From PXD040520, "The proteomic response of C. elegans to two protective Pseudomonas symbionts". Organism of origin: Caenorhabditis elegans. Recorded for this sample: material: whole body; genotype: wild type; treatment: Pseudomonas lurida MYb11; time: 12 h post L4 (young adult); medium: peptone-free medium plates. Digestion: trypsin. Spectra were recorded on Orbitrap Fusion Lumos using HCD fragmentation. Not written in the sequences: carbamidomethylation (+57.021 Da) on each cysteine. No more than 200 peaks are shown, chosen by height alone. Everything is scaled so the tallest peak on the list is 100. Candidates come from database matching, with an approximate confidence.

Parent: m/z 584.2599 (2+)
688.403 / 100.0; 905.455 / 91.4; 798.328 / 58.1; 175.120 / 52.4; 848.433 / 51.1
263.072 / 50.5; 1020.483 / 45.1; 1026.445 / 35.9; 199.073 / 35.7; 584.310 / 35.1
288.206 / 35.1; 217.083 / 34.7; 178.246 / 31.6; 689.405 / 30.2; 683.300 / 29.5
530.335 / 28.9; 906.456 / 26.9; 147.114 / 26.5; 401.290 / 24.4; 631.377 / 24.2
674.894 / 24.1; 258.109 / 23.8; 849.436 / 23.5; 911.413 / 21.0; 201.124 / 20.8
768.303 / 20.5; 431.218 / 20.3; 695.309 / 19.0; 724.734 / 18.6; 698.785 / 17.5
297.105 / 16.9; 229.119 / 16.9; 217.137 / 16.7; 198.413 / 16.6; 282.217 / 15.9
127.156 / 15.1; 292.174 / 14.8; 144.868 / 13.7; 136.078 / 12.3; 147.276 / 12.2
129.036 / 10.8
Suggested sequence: M(+15.99)DGCGTEIIR (prob. 99%)
Modifications: oxidation on M1; Calculated monoisotopic mass: 1166.5060 Da; Explained intensity: 51%; Backbone bonds with an ion: 9 of 9; From protein: Vacuolar protein sorting-associated protein 13 (vps-13a, Q94010); Position in protein: 537-546; Protein's organism: Caenorhabditis elegans; Residues the ladder does not order: none
Annotated peaks: 175.120 y1; 199.073 b2-CH4SO; 263.072 b2; 288.206 y2; 401.290 y3; 530.335 y4; 631.377 y5; 688.403 y6; 689.405 y6 iso1; 848.433 y7; 849.436 y7 iso1; 905.455 y8; 906.456 y8 iso1; 1020.483 y9
Another precursor seems to contribute: AADLDYDETR (2+), giving 258.109 b3; 683.300 y5; 798.328 y6; 911.413 y7; 1026.445 y8